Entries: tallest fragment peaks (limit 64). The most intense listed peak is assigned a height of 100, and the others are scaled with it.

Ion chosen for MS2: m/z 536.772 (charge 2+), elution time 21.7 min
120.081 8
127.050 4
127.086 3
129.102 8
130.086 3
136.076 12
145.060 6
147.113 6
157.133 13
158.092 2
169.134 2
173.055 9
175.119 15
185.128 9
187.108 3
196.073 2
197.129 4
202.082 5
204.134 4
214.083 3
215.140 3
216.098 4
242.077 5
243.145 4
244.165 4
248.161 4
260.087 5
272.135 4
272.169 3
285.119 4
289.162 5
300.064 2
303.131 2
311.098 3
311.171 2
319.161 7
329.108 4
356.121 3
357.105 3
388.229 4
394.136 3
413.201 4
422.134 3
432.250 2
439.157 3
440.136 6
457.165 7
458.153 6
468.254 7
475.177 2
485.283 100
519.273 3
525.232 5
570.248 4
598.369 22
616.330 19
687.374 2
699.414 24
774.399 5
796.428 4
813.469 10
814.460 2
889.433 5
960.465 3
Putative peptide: N[+0.9840]GSNTLPVNR
Conf.: 99%
Alternative assignments: none
Modified residues: deamidation on N1
Formula: C43H73N15O17
Theoretical neutral mass: 1071.5309 Da
Bonds covered: 8 of 9
From protein: Aspartyl protease family 1-like (OLEA9_A018714, A0A8S0UXH0)
Stretches of unproven order: N1-G2
Ion assignments: 175.119 (y1); 289.162 (y2); 388.229 (y3); 485.283 (y4); 598.369 (y5); 699.414 (y6); 173.055 (b2); 260.087 (b3); 475.177 (b5); 158.092 (y1-NH3); 272.135 (y2-NH3); 468.254 (y4-NH3); 796.428 (y7-NH3); 242.077 (b3-H2O); 356.121 (b4-H2O); 357.105 (b4-NH3); 457.165 (b5-H2O); 458.153 (b5-NH3); 570.248 (b6-H2O); 145.060 (a2); 169.134 (internal-PV-CO); 197.129 (internal-PV); 202.082 (internal-SN); 215.140 (internal-TL); 216.098 (internal-NT); 285.119 (internal-SNT-H2O); 303.131 (internal-SNT); 311.171 (internal-PVN)

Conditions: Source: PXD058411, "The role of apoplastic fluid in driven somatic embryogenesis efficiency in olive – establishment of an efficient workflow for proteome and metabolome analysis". Sample: Olea europaea subsp. europaea. Sample conditions: strain: cultivar Galega vulgar, embryogenic line; material: conditioned culture medium (secretome). Digest: trypsin. Instrument = Orbitrap Exploris 240.